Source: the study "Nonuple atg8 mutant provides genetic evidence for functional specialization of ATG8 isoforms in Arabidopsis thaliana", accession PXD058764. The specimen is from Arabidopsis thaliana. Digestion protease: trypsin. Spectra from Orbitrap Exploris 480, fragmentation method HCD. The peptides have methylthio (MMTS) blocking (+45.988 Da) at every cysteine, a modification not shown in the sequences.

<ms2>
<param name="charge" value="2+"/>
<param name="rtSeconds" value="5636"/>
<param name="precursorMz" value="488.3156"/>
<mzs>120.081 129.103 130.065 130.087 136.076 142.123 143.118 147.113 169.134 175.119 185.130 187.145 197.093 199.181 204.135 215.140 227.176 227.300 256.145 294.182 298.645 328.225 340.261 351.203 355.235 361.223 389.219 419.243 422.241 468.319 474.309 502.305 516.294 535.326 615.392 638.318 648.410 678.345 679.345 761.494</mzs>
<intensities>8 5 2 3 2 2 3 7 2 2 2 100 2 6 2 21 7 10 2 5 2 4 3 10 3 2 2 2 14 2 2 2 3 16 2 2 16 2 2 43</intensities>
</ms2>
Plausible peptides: {"TILLLAGFK": "very strong"}
Molecular formula: C48H82N10O11
Theoretical neutral mass: 974.6165 Da
Cleavages seen: 7 of 8
Measured neutral mass: 974.617 Da
Order not fixed by the main ion series: T1-I2
Fragment annotation: 147.113 y1, 294.182 y2, 351.203 y3, 422.241 y4, 535.326 y5, 648.410 y6, 761.494 y7, 215.140 b2, 328.225 b3, 129.103 y1-18, 130.087 y1-17, 187.145 a2, 185.130 int LA, 199.181 int IL-28, 227.176 int IL, 340.261 int ILL, 355.235 int LLAG, 389.219 int LAGF, 120.081 imm F